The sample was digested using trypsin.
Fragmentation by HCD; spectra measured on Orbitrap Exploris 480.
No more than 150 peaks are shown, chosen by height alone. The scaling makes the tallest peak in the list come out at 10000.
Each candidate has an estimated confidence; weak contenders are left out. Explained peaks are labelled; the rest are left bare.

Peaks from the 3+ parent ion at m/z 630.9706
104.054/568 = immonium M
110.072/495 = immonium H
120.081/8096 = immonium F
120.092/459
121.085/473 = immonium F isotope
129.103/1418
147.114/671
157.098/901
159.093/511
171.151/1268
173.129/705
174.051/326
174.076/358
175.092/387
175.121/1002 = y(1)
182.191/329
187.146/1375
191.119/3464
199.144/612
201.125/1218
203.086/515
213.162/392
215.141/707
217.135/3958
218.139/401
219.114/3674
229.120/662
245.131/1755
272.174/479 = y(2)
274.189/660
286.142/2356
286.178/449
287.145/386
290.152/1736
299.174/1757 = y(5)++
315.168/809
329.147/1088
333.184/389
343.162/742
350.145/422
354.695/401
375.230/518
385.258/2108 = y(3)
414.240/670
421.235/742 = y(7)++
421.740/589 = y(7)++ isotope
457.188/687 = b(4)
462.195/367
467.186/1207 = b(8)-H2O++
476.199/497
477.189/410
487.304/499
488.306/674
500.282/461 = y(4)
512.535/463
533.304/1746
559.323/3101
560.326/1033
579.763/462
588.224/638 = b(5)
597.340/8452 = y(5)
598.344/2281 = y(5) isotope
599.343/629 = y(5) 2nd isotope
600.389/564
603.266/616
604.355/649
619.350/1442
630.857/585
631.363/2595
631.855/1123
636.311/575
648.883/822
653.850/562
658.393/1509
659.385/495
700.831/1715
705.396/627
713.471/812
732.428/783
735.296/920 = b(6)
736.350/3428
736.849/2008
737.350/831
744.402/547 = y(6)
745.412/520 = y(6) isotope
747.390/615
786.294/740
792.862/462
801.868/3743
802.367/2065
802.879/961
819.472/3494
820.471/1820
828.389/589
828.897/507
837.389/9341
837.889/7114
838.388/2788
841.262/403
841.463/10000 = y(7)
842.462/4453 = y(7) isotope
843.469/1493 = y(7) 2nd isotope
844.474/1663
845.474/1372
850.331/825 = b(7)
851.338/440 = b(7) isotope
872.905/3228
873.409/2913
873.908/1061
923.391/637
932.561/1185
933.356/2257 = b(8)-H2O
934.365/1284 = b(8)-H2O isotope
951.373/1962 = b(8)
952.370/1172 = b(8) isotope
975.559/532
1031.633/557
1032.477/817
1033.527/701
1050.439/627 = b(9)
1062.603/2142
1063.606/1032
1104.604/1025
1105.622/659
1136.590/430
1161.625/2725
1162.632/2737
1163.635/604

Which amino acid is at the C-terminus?
Arginine [R].

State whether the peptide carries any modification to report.
No modification to report.

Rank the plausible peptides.
FGHDMFDTVPFPDIPR (very strong)
Apparently also in the isolation window: VGGDISIMLLDK (2+), giving y(1) 147.114, b(2) 157.098, b(4) 329.147, y(3) 375.230, y(5) 619.350, y(7) 819.472, y(8) 932.561, y(10) 1104.604, y(11) 1161.625